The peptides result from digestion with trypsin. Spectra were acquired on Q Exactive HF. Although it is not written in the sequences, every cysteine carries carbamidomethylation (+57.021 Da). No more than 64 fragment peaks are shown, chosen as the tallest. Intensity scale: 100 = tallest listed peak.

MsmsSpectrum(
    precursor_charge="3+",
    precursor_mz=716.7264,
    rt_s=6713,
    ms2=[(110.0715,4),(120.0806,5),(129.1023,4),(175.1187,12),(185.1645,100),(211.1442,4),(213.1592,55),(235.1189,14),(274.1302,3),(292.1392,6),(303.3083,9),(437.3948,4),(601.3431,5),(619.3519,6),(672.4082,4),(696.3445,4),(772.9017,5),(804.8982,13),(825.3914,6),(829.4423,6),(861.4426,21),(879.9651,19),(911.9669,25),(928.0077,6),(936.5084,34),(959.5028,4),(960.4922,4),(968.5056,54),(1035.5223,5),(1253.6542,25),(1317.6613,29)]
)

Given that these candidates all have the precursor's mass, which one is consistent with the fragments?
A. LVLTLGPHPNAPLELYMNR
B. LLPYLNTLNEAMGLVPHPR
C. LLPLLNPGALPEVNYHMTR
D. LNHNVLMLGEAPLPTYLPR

Answer: A, LVLTLGPHPNAPLELYMNR. In terms of matched b and y ions, the counts are 11 for A, 1 for B, 1 for C and 1 for D.

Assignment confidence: high, 99%
Assignments: y1 at 175.1187, y4++ at 292.1392, y5 at 696.3445, y6 at 825.3914, y8 at 1035.5223, y11 at 1317.6613, y14++ at 804.8982, y15++ at 861.4426, y16++ at 911.9669, y17++ at 968.5056, b2 at 213.1592, y17-H2O++ at 959.5028, a2 at 185.1645, internal-PL at 211.1442, internal-PH at 235.1189, imm H at 110.0715